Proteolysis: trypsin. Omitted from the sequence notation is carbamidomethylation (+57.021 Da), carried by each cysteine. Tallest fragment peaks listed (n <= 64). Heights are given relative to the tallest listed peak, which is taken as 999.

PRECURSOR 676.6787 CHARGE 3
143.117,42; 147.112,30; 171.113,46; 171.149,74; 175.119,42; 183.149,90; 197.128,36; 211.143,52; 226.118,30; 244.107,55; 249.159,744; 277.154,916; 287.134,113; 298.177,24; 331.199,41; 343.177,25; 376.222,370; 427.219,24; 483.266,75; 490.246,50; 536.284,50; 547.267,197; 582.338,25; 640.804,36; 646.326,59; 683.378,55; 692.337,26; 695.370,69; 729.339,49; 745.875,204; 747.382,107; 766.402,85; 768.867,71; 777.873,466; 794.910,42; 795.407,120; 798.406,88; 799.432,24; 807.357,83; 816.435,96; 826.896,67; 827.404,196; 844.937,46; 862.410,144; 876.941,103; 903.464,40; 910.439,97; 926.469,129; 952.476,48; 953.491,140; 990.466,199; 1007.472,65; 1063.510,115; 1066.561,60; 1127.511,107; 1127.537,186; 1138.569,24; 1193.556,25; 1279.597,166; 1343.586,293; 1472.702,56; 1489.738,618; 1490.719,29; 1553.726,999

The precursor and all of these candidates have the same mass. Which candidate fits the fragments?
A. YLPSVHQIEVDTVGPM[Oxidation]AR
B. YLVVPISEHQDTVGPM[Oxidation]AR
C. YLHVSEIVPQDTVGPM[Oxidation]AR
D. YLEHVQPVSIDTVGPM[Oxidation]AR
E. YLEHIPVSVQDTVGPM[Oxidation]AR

Chosen: B (YLVVPISEHQDTVGPM[Oxidation]AR). Per candidate, the matched b and y ions number 7 for A, 13 for B, 8 for C, 7 for D and 8 for E.

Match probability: 0.99
Fragment annotation: 175.119 (y1), 183.149 (int(PI-CO)), 197.128 (int(VP)), 211.143 (int(PI)), 249.159 (a2), 277.154 (b2), 298.177 (int(PIS)), 376.222 (b3), 427.219 (int(PISE)), 483.266 (y5-CH4SO), 490.246 (y4), 547.267 (y5), 582.338 (y6-CH4SO), 646.326 (y6), 683.378 (y7-CH4SO), 692.337 (int(PISEHQ)), 747.382 (y7), 768.867 (y14-NH3++), 794.910 (y15-CH4SO++), 798.406 (y8-CH4SO), 826.896 (y15++), 862.410 (y8), 926.469 (y9-CH4SO), 990.466 (y9), 1127.537 (y10), 1279.597 (y12-CH4SO), 1343.586 (y12), 1489.738 (y14-CH4SO), 1553.726 (y14)